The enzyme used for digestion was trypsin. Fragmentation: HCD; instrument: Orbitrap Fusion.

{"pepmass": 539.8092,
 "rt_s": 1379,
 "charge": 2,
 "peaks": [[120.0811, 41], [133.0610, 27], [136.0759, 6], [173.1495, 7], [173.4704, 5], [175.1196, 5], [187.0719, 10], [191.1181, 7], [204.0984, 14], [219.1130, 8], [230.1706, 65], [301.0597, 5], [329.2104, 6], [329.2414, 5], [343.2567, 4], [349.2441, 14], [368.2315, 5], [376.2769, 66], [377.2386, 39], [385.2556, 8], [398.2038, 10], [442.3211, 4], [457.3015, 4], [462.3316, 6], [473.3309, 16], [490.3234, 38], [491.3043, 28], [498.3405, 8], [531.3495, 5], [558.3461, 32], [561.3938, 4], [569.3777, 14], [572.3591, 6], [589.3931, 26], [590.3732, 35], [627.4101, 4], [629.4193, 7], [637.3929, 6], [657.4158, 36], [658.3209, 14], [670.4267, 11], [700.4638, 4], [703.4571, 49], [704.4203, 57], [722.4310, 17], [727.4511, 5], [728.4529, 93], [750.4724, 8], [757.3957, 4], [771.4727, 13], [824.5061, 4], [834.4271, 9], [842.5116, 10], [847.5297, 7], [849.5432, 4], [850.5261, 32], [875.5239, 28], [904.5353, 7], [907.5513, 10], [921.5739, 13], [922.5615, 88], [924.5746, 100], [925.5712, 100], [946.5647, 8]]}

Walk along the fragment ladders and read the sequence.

The precursor, m/z 539.8092 with charge state 2+, has neutral mass 1077.604 Da.

b series (read from the N-terminus; start 1.007, a proton):
b1 343.2567: +342.2494 = L/I with the terminal +229.16
b2 457.3015: +114.0448 = N
b3 558.3461: +101.0446 = T
b4 657.4158: +99.0697 = V
b5 728.4529: +71.0371 = A
b6 875.5239: +147.0710 = F
b7 946.5647: +71.0408 = A
(MH+ - H2O) less the final b ion: 114.04 = N

The match is the peptide (+229.16)-LNTVAFAN. Its calculated mass is 1077.602 Da. Note that the steps do not separate L from I.

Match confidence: 0.99
Identified fragments: y1 +N = 133.0610, y2 +A = 204.0984, b1 +(+229.16)-L = 343.2567, b2 +N = 457.3015, b3 +T = 558.3461, b4 +V = 657.4158, b5 +A = 728.4529, b6 +F = 875.5239, b7 +A = 946.5647, y2-NH3 = 187.0719, a4 = 629.4193, a6 = 847.5297, F immonium = 120.0811, intact tag = 230.1706